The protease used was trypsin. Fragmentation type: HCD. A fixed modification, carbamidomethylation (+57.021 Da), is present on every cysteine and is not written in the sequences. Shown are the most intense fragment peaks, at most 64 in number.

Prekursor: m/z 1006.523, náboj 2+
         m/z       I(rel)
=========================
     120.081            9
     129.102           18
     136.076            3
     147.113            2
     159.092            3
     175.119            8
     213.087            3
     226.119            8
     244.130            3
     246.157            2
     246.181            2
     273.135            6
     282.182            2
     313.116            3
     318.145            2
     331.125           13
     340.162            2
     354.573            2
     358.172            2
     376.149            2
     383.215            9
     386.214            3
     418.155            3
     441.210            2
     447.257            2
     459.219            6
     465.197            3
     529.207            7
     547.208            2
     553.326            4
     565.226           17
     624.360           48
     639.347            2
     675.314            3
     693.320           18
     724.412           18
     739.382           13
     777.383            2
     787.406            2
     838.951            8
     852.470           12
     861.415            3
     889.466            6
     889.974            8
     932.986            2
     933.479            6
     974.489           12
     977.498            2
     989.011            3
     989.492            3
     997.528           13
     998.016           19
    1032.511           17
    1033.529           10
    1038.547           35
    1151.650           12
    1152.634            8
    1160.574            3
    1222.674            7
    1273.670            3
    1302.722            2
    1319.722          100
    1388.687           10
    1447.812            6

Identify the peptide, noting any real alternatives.
FSTGGDKPAIWLDAGIHAR (99%)

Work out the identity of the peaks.
175.12: y1+, 246.16: y2+, 383.22: y3+, 553.33: y5+, 624.36: y6+, 739.38: y7+, 852.47: y8+, 1038.55: y9+, 1222.67: y11+, 1319.72: y12+, 1447.81: y13+, 724.41: y13++, 838.95: y16++, 889.47: y17++, 932.99: y18++, 565.23: b6+, 693.32: b7+, 861.42: b9+, 974.49: b10+, 1160.57: b11+, 1273.67: b12+, 1388.69: b13+, 318.15: b3-H2O+, 547.21: b6-H2O+, 675.31: b7-H2O+, 997.53: precursor-H2O++, 998.02: precursor-NH3++, 244.13: internal DK, 282.18: internal PAI, 331.13: internal TGGD, 358.17: internal GGDK, 120.08: imm F, 159.09: imm W, 889.97: y17++ iso1